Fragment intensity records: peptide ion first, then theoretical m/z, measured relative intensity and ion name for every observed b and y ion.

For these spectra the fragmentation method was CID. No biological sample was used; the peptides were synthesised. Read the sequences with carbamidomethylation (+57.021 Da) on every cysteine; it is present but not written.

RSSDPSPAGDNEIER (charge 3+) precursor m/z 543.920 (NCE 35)
304.162	2	y2+
315.646	3	b6++
364.172	5	b7++
399.691	11	b8++
416.693	3	y7++
417.246	4	y3+
428.201	6	b9++
446.199	5	b4+
485.715	3	b10++
500.738	100	y9++
592.781	2	y11++
607.258	6	b12++
630.284	46	b6+
660.331	2	y5+
663.800	4	b13++
728.321	6	b14++
737.326	3	y14++
775.358	4	y6+
798.374	2	b8+
832.380	12	y7+
903.417	3	y8+
1000.469	4	y9+

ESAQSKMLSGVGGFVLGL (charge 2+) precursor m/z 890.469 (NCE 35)
288.119	1	b3+
302.207	4	y3+
401.276	8	y4+
416.178	3	b4+
503.210	6	b5+
548.344	4	y5+
559.779	2	b11++
588.290	3	b12++
605.366	4	y6+
616.801	3	b13++
631.305	10	b6+
639.368	3	y13++
662.387	50	y7+
682.884	5	y14++
690.335	11	b14++
739.869	43	b15++
746.913	15	y15++
761.456	14	y8+
762.345	18	b7+
782.432	22	y16++
796.411	56	b16++
818.477	33	y9+
824.922	37	b17++
825.948	21	y17++
875.429	36	b8+
905.509	27	y10+
962.461	27	b9+
1018.593	12	y11+
1019.483	12	b10+
1118.551	100	b11+
1149.634	10	y12+
1175.573	10	b12+
1232.594	6	b13+
1277.729	6	y13+
1364.761	6	y14+
1379.662	17	b14+
1478.731	16	b15+

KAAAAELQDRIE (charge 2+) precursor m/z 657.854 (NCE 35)
200.139	2	b2+
261.145	3	y2+
271.176	4	b3+
271.650	1	b6++
342.214	10	b4+
387.211	2	y6++
413.251	11	b5+
417.246	27	y3+
487.251	2	y8++
522.770	1	y9++
527.786	44	b10++
532.273	17	y4+
542.293	15	b6+
558.288	1	y10++
584.328	100	b11++
593.807	25	y11++
773.415	37	y6+
783.436	7	b8+
898.463	22	b9+
902.458	33	y7+
973.495	38	y8+
1044.532	21	y9+
1054.564	4	b10+
1115.569	37	y10+
1167.648	3	b11+
1186.606	39	y11+

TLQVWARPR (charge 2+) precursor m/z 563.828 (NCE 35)
175.119	12	y1+
215.139	21	b2+
272.172	44	y2+
343.198	68	b3+
392.732	26	y6++
428.273	12	y3+
442.266	21	b4+
456.762	100	y7++
499.310	44	y4+
513.304	38	y8++
628.345	15	b5+
685.389	71	y5+
699.382	6	b6+
784.458	47	y6+
855.484	59	b7+
912.516	18	y7+
952.536	15	b8+

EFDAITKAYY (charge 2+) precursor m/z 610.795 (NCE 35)
182.081	21	y1+
277.118	4	b2+
345.145	30	y2+
379.708	2	y6++
392.145	4	b3+
415.226	2	y7++
416.182	5	y3+
438.727	1	b8++
463.182	13	b4+
520.258	30	b9++
544.277	22	y4+
546.274	2	y9++
576.266	20	b5+
645.324	100	y5+
677.314	8	b6+
758.408	31	y6+
805.409	6	b7+
829.445	9	y7+
876.446	29	b8+
944.472	16	y8+
1039.510	61	b9+

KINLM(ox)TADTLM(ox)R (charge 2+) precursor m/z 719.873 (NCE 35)
469.313	5	b4+
536.286	68	y4+
599.284	5	y10++
616.349	5	b5+
632.817	5	b11++
651.313	11	y5+
655.826	100	y11++
823.398	26	y7+
903.460	58	b8+
970.433	21	y8+
1083.517	5	y9+
1197.560	21	y10+
1310.644	5	y11+

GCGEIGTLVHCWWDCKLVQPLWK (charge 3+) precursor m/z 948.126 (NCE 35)
333.192	4	y2+
385.732	3	y6++
404.123	4	b4+
446.276	1	y3+
506.321	2	y8++
517.208	4	b5+
543.329	20	y4+
574.229	2	b6+
586.336	24	y9++
643.850	3	y10++
671.388	6	y5+
675.277	2	b7+
736.890	3	y11++
770.456	17	y6+
778.842	2	b13++
788.361	3	b8+
829.929	3	y12++
836.356	3	b14++
883.540	16	y7+
887.429	4	b9+
909.945	13	y13++
916.371	6	b15++
978.474	31	y14++
980.419	5	b16++
1011.635	4	y8+
1024.488	6	b10+
1028.008	31	y15++
1036.961	3	b17++
1084.550	22	y16++
1086.495	12	b18++
1135.074	20	y17++
1150.524	16	b19++
1163.585	100	y18++
1171.666	8	y9+
1184.519	2	b11+
1220.127	48	y19++
1255.593	10	b21++
1284.648	6	y20++
1286.693	6	y10+
1348.632	9	b22++
1370.598	3	b12+
1472.772	2	y11+
1556.677	3	b13+
1658.851	2	y12+
1671.704	7	b14+

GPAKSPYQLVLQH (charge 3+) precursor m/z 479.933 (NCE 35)
305.190	20	y5++
351.184	20	b7++
354.214	20	b4+
369.219	20	y6++
397.219	80	y3+
415.214	60	b8++
441.246	10	b5+
471.756	20	b9++
496.288	80	y4+
521.290	40	b10++
542.793	10	y9++
577.832	40	b11++
606.840	20	y10++
609.372	100	y5+
641.861	50	b12++
701.362	40	b7+
737.430	10	y6+
829.420	10	b8+

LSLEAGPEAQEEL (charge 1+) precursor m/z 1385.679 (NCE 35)
518.246	3	y4+
571.309	3	b6+
589.283	4	y5+
668.361	6	b7+
797.404	21	b8+
815.378	60	y7+
868.441	28	b9+
872.400	100	y8+
943.437	65	y9+
996.500	47	b10+
1072.479	28	y10+
1125.542	56	b11+
1185.563	38	y11+
1254.585	93	b12+
1272.595	6	y12+